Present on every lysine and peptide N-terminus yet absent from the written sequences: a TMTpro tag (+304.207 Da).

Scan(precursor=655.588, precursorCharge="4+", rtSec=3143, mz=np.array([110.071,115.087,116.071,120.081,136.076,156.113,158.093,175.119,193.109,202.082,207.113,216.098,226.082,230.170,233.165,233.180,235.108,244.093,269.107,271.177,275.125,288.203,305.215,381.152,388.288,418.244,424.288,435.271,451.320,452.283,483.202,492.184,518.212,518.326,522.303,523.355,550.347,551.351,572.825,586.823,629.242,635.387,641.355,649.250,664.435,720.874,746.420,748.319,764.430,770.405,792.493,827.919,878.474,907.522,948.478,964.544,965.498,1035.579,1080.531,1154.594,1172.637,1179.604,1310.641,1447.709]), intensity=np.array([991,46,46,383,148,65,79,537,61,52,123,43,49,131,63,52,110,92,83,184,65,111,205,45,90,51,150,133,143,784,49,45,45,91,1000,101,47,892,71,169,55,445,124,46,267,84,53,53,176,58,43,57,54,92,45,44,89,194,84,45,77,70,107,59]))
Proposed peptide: FVLQDGAHHMVDSNEISFIR (0.99)
Modifications: only the fixed ones | Chemical formula: C110[13C]7H180N30[15N]2O34S | Matched intensity: 85% | Cleavages seen: 19 of 19 | From protein: Elongation factor G, mitochondrial (GFM1, Q96RP9) | Neutral mass: 2618.323 Da | Order taken from the database: none
Ions assigned: {"110.071": "immonium H", "120.081": "immonium F", "158.093": "y1-NH3", "175.119": "y1", "202.082": "int(SN)", "207.113": "int(SF-CO)", "216.098": "int(QD-CO)", "235.108": "int(SF)", "244.093": "int(QD)", "269.107": "int(HM)", "271.177": "y2-NH3", "275.125": "int(HH)", "288.203": "y2", "305.215": "cleaved tag", "381.152": "int(DGAH)", "418.244": "y3-NH3", "424.288": "a1", "435.271": "y3", "452.283": "b1", "483.202": "int(HMVD)", "522.303": "y4", "523.355": "a2", "551.351": "b2", "586.823": "b8++", "635.387": "y5", "664.435": "b3", "720.874": "b10++", "746.420": "y6-H2O", "764.430": "y6", "770.405": "b11++", "792.493": "b4", "827.919": "b12++", "878.474": "y7", "907.522": "b5", "948.478": "y8-NH3", "964.544": "b6", "965.498": "y8", "1035.579": "b7", "1080.531": "y9", "1172.637": "b8", "1179.604": "y10", "1310.641": "y11", "1447.709": "y12"}

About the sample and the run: Sample origin: Homo sapiens. The sample: strain: LNCaP; material: nuclear lysate. Proteins were cut into peptides with trypsin. Mass spectrometer: Orbitrap Exploris 480. Fragmentation method: HCD.